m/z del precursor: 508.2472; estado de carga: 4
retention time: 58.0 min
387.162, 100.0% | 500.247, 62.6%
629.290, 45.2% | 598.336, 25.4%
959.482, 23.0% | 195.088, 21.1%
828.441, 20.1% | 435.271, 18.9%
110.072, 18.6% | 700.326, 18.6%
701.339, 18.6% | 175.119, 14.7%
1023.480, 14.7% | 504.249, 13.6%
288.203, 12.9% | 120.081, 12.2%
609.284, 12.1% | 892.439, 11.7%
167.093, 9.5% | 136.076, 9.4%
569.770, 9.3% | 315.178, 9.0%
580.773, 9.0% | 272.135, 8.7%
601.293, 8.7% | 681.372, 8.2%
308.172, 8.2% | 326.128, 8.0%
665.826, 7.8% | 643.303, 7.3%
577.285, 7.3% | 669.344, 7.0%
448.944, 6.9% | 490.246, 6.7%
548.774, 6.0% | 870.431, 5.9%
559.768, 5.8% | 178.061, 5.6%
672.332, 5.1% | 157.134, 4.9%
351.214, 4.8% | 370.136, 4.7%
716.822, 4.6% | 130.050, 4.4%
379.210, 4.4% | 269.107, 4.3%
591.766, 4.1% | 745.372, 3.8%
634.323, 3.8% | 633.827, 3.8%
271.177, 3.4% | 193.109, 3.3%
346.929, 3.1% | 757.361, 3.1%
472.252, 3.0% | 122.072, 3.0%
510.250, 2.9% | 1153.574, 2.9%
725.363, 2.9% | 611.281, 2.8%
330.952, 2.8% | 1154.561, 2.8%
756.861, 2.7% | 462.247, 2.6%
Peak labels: b3 387.162; b4 500.247; b5 629.290; y4 598.336; y7-CH4SO 959.482; int(GH) 195.088; y6-CH4SO 828.441; y3 435.271; immonium H 110.072; b6 700.326; y11++ 701.339; y1 175.119; y7 1023.480; b9++ 504.249; y2 288.203; immonium F 120.081; y9++ 609.284; y6 892.439; int(GH-CO) 167.093; immonium Y 136.076; b10++ 569.770; y8++ 580.773; b2 272.135; a5 601.293; y5-CH4SO 681.372; int(LGH) 308.172; int(GHM) 326.128; y10++ 665.826; b11++ 643.303; y9-CH4SO++ 577.285; y11-CH4SO++ 669.344; y8-CH4SO++ 548.774; b8 870.431; a6 672.332; b3-NH3 370.136; b12++ 716.822; int(ALGH) 379.210; int(HM) 269.107; y5 745.372; y10-CH4SO++ 13C 634.323; y10-CH4SO++ 633.827; y2-NH3 271.177; y12-H2O++ 13C 757.361; a4 472.252; b5-H2O 611.281; y12-H2O++ 756.861
Call: RDDLEALGHMFM(ox)YFLR
Est. probability: 99%
Could also be: none
Modified residues: oxidation on M12 | Molecular formula: C91H136N24O25S2 | Calculated monoisotopic mass: 2028.9550 Da | Matched intensity: 89% | Cleavages seen: 14 of 15 | Precursor neutral mass: 2028.960 Da

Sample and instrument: The analysed material came from Homo sapiens. Digestion: trypsin. Fragmented by HCD.